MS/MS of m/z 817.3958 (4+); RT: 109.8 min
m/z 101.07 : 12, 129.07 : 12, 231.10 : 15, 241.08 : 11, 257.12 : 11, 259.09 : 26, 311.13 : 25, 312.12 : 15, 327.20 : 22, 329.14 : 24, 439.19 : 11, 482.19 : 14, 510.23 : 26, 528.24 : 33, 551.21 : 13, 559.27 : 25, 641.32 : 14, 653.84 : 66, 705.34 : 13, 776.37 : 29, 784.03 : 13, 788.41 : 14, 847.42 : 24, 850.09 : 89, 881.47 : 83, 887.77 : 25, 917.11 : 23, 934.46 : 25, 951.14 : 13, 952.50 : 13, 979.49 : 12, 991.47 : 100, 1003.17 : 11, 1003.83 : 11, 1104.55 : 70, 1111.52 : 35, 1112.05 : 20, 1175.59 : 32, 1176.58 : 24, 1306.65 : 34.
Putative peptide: EEASTSLPTKPTQGASSASEPQEAPPKPAEDK picked at isotope +1, probable, 85%; else another sequence or form, outside chance, 15%
Cleavages seen: 10 of 31
From protein: Putative lipid scramblase CLPTM1 (CLPTM1, O96005)
Position in protein: 635-666
Species: Homo sapiens
Precursor neutral mass: 3265.554 Da (M+1 peak)
Stretches of unproven order: S4-S6, P8-T9, P11-E20, P21-E23, P25-K27, P28-K32
Labelled peaks: [(850.09, "y25 3+"), (881.47, "y8"), (653.84, "y12 2+"), (1111.52, "y22 2+"), (1306.65, "y12"), (1175.59, "y23 2+"), (259.09, "b2"), (311.13, "internal QEA-H2O"), (559.27, "y5"), (887.77, "y26 3+"), (329.14, "internal QEA"), (327.20, "internal PTK"), (312.12, "b3-H2O"), (231.10, "a2"), (952.50, "y9"), (705.34, "b14-H2O 2+"), (101.07, "Imm-Q"), (979.49, "y29 3+"), (129.07, "internal GA"), (241.08, "b2-H2O"), (257.12, "internal QGA"), (1003.17, "y30 3+")]

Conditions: Taxon: Homo sapiens. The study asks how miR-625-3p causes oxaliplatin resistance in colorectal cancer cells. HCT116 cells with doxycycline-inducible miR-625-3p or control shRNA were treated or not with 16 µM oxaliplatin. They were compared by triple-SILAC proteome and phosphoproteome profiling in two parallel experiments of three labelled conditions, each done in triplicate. SILAC-labelled cell lysates mixed 1:1:1, LysC/trypsin digestion, TiO2 phosphopeptide enrichment (three rounds); nanoLC C18 50 cm, 250 min gradient, Q Exactive DDA Top10 (phospho) or Top12 (proteome); MaxQuant. The sample: strain: HCT116; material: cells; medium: SILAC RPMI 1640 with dialysed fetal bovine serum; method: triple SILAC, Q Exactive DDA Top12 proteome. Protease for the digest: trypsin. The data were collected using HCD fragmentation.